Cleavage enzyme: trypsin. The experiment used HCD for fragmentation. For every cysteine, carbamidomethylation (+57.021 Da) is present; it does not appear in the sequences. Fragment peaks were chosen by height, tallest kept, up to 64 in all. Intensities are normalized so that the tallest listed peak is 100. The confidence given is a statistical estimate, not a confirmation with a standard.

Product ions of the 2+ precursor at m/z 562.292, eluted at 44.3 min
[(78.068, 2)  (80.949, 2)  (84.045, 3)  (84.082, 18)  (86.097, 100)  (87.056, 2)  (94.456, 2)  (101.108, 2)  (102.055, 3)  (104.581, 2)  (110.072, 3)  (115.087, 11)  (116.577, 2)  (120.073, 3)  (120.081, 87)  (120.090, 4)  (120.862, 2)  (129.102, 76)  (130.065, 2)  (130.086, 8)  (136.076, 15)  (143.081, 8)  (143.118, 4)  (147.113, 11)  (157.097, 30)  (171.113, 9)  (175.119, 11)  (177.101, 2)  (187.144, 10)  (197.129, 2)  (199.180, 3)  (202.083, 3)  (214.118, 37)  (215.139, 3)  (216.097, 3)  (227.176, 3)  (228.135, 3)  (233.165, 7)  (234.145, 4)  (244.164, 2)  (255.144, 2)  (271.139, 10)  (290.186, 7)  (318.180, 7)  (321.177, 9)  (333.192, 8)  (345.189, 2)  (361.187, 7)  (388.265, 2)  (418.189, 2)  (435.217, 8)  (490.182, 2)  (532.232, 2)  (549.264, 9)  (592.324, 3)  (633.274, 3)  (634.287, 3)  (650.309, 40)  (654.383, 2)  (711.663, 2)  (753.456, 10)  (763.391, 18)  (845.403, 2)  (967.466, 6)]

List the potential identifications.
[+43.0058]-LGFITNNSSK (very strong)

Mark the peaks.
147.113 y1, 234.145 y2, 321.177 y3, 435.217 y4, 549.264 y5, 650.309 y6, 763.391 y7, 157.097 b1, 214.118 b2, 361.187 b3, 130.086 y1-NH3, 418.189 y4-NH3, 532.232 y5-NH3, 129.102 a1, 333.192 a3, 187.144 internal-IT-CO, 197.129 internal-IT-H2O, 202.083 internal-NS, 215.139 internal-IT, 216.097 internal-TN, 318.180 internal-GFI, 84.082 immonium K-NH3, 86.097 immonium L/I, 87.056 immonium N, 101.108 immonium K, 120.081 immonium F

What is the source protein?
Glycerol-3-phosphate phosphatase (PGP, A6NDG6), residues 63 to 72.

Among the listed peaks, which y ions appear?
y1, y2, y3, y4, y5, y6 and y7.